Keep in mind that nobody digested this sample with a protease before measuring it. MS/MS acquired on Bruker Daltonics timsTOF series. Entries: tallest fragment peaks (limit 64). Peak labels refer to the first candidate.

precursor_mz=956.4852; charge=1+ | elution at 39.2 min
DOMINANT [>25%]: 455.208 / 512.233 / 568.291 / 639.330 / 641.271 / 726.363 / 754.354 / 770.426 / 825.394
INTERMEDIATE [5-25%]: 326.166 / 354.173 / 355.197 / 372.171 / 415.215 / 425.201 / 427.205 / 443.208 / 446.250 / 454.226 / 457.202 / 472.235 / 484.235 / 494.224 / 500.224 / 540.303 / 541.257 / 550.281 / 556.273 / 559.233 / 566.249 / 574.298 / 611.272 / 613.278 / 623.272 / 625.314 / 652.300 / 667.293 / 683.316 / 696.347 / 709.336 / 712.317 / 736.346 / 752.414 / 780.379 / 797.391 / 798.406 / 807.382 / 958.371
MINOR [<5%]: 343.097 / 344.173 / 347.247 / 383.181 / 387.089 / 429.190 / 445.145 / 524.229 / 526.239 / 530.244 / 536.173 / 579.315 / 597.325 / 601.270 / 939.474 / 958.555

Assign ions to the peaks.
- internal-EPV, 326.166
- a4, 355.197
- internal-EEL, 372.171
- b4, 383.181
- internal-EELA, 443.208
- internal-EPVE, 455.208
- a5, 484.235
- b5-18, 494.224
- b5, 512.233
- y5-18, 556.273
- internal-PVEEL, 568.291
- y5, 574.298
- a6, 613.278
- b6-18, 623.272
- internal-PVEELA, 639.330
- b6, 641.271
- a7, 726.363
- b7-18, 736.346
- y7-18, 752.414
- b7, 754.354
- y7, 770.426
- a8, 797.391
- a8 isotope, 798.406
- b8-18, 807.382
- b8, 825.394
- precursor-17, 939.474

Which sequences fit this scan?
GEPVEELAL
Confidence in the match: almost certain, 99%